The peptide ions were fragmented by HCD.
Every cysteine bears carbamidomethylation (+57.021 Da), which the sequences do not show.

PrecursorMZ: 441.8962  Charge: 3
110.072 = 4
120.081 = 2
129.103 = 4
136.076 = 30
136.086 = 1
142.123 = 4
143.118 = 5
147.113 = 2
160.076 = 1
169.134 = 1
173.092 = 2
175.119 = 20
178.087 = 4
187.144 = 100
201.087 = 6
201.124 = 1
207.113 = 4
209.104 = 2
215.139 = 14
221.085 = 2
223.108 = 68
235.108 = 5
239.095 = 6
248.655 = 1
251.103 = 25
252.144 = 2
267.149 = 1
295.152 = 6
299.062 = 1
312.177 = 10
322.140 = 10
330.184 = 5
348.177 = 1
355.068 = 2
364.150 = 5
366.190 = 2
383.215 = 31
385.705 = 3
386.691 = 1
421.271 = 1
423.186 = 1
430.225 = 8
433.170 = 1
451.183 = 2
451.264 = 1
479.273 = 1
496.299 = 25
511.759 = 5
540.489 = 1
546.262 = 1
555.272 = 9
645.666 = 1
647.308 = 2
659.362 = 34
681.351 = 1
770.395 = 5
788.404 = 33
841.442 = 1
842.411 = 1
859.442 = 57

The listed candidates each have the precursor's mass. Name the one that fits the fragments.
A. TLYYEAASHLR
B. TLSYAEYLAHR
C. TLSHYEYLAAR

Option B: TLSYAEYLAHR.

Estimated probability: 0.99
Identified fragments: 110.072 imm H, 136.076 imm Y, 173.092 int. AE-CO, 175.119 y1, 187.144 a2, 201.087 int. AE, 201.124 int. LS, 207.113 int. YA-CO, 209.104 int. AH, 215.139 b2, 223.108 int. SY-CO, 235.108 int. YA, 248.655 y4++, 251.103 int. SY, 295.152 y2-NH3, 312.177 y2, 322.140 int. SYA, 330.184 y5++, 364.150 int. YAE, 366.190 y3-NH3, 383.215 y3, 385.705 y6-H2O++, 430.225 y7++, 451.183 int. SYAE, 479.273 y4-NH3, 496.299 y4, 511.759 y8++, 546.262 y9-H2O++, 555.272 y9++, 647.308 b6-H2O, 659.362 y5, 770.395 y6-H2O, 788.404 y6, 842.411 y7-NH3, 859.442 y7